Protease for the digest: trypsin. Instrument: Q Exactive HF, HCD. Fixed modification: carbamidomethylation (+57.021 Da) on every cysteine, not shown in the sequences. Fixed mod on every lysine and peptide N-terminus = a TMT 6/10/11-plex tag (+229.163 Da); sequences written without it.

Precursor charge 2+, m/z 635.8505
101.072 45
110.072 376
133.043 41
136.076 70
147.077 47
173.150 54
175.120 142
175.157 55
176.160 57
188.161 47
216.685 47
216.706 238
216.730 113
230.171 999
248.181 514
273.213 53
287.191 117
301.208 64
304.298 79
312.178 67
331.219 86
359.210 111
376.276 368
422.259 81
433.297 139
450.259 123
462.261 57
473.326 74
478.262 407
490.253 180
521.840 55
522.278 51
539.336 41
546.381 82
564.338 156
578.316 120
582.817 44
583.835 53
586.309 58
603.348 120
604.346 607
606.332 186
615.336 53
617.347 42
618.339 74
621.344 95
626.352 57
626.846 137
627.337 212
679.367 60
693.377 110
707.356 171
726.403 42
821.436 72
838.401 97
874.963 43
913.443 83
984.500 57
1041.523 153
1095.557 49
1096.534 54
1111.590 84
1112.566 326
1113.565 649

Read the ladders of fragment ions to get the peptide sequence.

The precursor's neutral mass is 1269.686 Da, given m/z 635.8505 and charge 2+.

y series from the C-terminal end, starting value H2O + H+ (19.018):
y1 376.276: +357.258 = K(+229.16)
y2 433.297: +57.021 = G
y3 564.338: +131.041 = M
y4 693.377: +129.039 = E
y5 821.436: +128.059 = Q
y6 984.500: +163.064 = Y
Remainder from the last y ion to MH+: 286.19 = G with the terminal +229.16

b ions, from the N-terminus, starting at a proton (1.007):
b1 287.191: +286.184 = G with the terminal +229.16
b2 450.259: +163.068 = Y
b3 578.316: +128.057 = Q
b4 707.356: +129.040 = E
b5 838.401: +131.045 = M
From: last b ion; to: whole peptide (MH+ - H2O); difference: 414.28 = tentatively G + K(+229.16), order unknown

The peptide matched here is GYQEMGK; its mass is calculated as 1269.679 Da.

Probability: 99%
Fragment annotation:
ion	m/z
whole tag	230.171
y1	376.276
precursor-NH3++	627.337
b4	707.356
y3	564.338
y2	433.297
precursor-H2O++	626.846
b2	450.259
b3	578.316
b1	287.191
y4	693.377
b5	838.401
a2	422.259
y5	821.436
imm Y	136.076
y6	984.500
imm Q	101.072